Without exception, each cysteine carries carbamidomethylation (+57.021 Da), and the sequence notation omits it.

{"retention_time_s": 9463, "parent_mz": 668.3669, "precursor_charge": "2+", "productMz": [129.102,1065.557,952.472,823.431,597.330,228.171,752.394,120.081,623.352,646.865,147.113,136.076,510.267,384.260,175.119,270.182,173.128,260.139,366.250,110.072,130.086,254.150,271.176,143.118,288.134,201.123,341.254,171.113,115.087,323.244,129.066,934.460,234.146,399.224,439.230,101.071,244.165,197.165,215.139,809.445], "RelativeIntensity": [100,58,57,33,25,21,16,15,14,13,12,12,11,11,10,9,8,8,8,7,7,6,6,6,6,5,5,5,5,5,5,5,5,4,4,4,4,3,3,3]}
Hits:
1. [+43.0058]-VKLEAEIATYR (confidence 0.99)
PTMs: carbamylation on the N-terminus
Monoisotopic mass: 1334.7194 Da
Precursor mass error: -0.1 ppm
Backbone bonds with an ion: 9 of 10
Organism: Homo sapiens
Precursor neutral mass: 1334.719 Da
Order not shown by the fragments: T9-Y10
Peak assignments:
- y1, 175.119
- y3, 439.230
- y4, 510.267
- y5, 623.352
- y6, 752.394
- y7, 823.431
- y8, 952.472
- y9, 1065.557
- y10++, 597.330
- b2, 271.176
- b3, 384.260
- y8-H2O, 934.460
- b2-NH3, 254.150
- b3-H2O, 366.250
- b7-NH3, 809.445
- a1, 115.087
- imm Y, 136.076

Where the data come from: Organism of origin: Homo sapiens. Recorded for this sample: material: high-grade serous ovarian tumour tissue; clinical group: high-grade serous ovarian cancer. The peptides come from proteins digested with trypsin. MS2 fragmentation method: HCD.